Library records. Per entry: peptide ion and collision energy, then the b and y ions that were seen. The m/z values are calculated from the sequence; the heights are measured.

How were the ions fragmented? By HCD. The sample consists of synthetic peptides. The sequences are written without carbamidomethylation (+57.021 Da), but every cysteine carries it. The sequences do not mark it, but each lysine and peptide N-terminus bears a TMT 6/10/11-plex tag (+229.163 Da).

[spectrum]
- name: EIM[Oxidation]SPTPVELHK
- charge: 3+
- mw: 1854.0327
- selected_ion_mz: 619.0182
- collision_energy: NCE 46
mz                RelativeIntensity Ion
=====================================================
257.171           0.42              y2²⁺
313.713           0.04              y3²⁺
359.213           0.65              b1
376.276           1.00              y1
378.234           0.02              y4²⁺
427.768           0.02              y5²⁺
472.297           0.79              b2
476.295           0.04              y6²⁺
513.335           0.72              y2
619.332           0.36              b3
626.419           0.20              y3
706.364           0.36              b4
755.461           0.18              y4
803.417           0.02              b5
854.530           0.06              y5
904.465           0.12              b6
951.582           0.09              y6
1052.630          0.01              y7

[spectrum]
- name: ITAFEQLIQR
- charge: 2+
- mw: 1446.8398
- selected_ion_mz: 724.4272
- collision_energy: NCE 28
mz                RelativeIntensity Ion
=====================================================
175.119           0.38              y1
303.178           0.08              y2
343.254           0.53              b1
416.262           0.05              y3
444.302           0.20              b2
515.339           0.23              b3
529.346           0.06              y4
657.404           0.29              y5
662.407           0.22              b4
786.447           0.11              y6
791.450           0.34              b5
919.509           0.53              b6
933.515           0.20              y7
1004.552          0.27              y8
1032.593          0.43              b7
1105.600          1.00              y9
1145.677          0.24              b8
1273.735          0.15              b9

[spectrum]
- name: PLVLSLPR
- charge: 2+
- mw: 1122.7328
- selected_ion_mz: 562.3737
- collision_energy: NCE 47
mz                RelativeIntensity Ion
=====================================================
175.119           0.64              y1
272.172           0.85              y2
327.223           0.07              b1
385.256           0.19              y3
399.266           0.03              y7²⁺
440.307           0.94              b2
472.288           0.19              y4
539.375           1.00              b3
585.372           0.18              y5
652.460           0.51              b4
684.440           0.13              y6
739.492           0.39              b5
797.524           0.10              y7
852.576           0.01              b6

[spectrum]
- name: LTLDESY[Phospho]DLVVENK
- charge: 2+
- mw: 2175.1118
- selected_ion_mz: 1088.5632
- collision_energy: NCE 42
mz                RelativeIntensity Ion
=====================================================
343.254           1.00              b1
376.276           0.65              y1
444.302           0.72              b2
490.319           0.62              y2
557.386           0.24              b3
619.361           0.44              y3
672.413           0.97              b4
718.430           0.41              y4
801.456           0.31              b5
817.498           0.15              y5
888.488           0.12              b6
930.582           0.17              y6
1045.609          0.06              y7
1131.517          0.04              b7
1246.544          0.36              b8
1359.628          0.08              b9
1458.697          0.07              b10

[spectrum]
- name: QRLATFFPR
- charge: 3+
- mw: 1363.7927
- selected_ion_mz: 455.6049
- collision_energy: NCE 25
mz                RelativeIntensity Ion
=====================================================
120.081           1.00              immonium F
136.589           0.01              y2²⁺
175.119           0.56              y1
210.124           0.03              y3²⁺
257.669           0.78              b2²⁺
272.172           0.36              y2
283.658           0.05              y4²⁺
314.211           0.07              b3²⁺
334.182           0.03              y5²⁺
349.729           0.09              b4²⁺
358.229           0.19              b1
400.253           0.27              b5²⁺
419.240           0.45              y3

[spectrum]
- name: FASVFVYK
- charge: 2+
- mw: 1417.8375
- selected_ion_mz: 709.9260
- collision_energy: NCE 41
mz                RelativeIntensity Ion
=====================================================
376.276           0.58              y1
377.239           0.69              b1
448.276           0.52              b2
535.308           1.00              b3
539.339           0.68              y2
634.376           0.67              b4
638.407           0.29              y3
781.445           0.69              b5
785.476           0.33              y4
880.513           0.24              b6
884.544           0.07              y5
971.576           0.10              y6
1042.613          0.09              y7
1043.576          0.09              b7

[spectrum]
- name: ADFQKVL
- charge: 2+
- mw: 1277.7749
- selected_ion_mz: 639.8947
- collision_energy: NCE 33
mz                RelativeIntensity Ion
=====================================================
231.170           0.06              y2
301.207           0.19              b1
416.234           0.66              b2
524.813           0.65              b5²⁺
563.303           0.09              b3
574.347           1.00              b6²⁺
588.428           0.13              y3
691.361           0.10              b4
716.487           0.10              y4
863.555           0.47              y5
978.582           0.20              y6

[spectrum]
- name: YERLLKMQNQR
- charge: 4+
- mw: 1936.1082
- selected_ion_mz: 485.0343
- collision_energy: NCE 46
mz                RelativeIntensity Ion
=====================================================
175.119           1.00              y1
209.114           0.02              y3²⁺
303.178           0.07              y2
339.692           0.14              b3²⁺
345.197           0.03              y6³⁺
393.234           0.21              b1
396.234           0.02              b4²⁺
417.220           0.10              y3
421.273           0.08              b6³⁺
452.776           0.02              b5²⁺
464.953           0.02              b7³⁺
517.292           0.10              y6²⁺
522.276           0.15              b2
545.279           0.11              y4
573.834           0.08              y7²⁺
588.339           0.04              b10³⁺
630.376           0.06              y8²⁺
676.320           0.14              y5
904.545           0.02              b5

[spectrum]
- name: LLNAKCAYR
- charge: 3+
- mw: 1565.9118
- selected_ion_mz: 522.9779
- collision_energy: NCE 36
mz                RelativeIntensity Ion
=====================================================
175.119           1.00              y1
343.254           0.43              b1
456.338           0.29              b2
499.842           0.86              b5²⁺
556.298           0.29              y7²⁺
570.381           0.29              b3
579.857           0.71              b6²⁺
612.840           0.71              y8²⁺
615.376           1.00              b7²⁺
696.907           0.86              b8²⁺

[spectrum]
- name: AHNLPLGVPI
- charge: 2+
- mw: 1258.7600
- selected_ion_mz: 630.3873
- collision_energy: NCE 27
mz                RelativeIntensity Ion
=====================================================
229.155           1.00              y2
328.223           0.02              y3
381.727           0.03              b5²⁺
438.266           0.07              b2
466.779           0.63              b7²⁺
516.314           0.35              b8²⁺
552.309           0.02              b3
564.840           0.01              b9²⁺
595.381           0.03              y6
665.393           0.22              b4
875.530           0.02              b6
932.552           0.06              b7
1031.620          0.46              b8